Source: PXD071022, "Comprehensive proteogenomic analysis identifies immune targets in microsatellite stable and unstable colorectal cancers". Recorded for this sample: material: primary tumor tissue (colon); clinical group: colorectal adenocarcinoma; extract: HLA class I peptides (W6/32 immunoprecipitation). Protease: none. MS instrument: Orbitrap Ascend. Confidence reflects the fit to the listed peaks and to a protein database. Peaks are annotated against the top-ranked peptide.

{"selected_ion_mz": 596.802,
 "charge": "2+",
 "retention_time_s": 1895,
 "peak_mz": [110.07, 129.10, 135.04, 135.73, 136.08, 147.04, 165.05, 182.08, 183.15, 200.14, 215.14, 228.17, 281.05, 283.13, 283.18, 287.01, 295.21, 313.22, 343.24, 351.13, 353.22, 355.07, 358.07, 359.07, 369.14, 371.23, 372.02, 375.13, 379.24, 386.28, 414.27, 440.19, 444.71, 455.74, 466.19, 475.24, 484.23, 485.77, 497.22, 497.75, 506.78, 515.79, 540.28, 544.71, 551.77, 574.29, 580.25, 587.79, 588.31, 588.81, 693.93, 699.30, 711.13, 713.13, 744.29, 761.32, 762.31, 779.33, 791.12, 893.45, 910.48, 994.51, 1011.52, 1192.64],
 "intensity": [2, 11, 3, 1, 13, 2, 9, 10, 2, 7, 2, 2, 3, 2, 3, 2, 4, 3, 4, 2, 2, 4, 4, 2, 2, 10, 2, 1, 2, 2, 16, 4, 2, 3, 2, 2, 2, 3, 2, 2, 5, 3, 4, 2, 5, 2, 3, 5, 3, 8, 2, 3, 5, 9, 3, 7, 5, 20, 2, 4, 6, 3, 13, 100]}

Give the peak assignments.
{"136.08": "immonium Y", "182.08": "y(1)", "200.14": "b(2)", "283.13": "y(2)", "295.21": "b(3)-18", "313.22": "b(3)", "343.24": "internal KIT", "386.28": "a(4)", "414.27": "b(4)", "440.19": "internal PNNN", "455.74": "b(9)^2", "497.75": "b(10)-17^2", "587.79": "parent-18^2", "761.32": "y(7)-18", "762.31": "y(7)-17", "779.33": "y(7)", "893.45": "b(9)-17", "910.48": "b(9)", "1011.52": "b(10)"}

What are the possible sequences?
1. AKITPNNNGTY | 99%

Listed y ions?
y1, y2 and y7.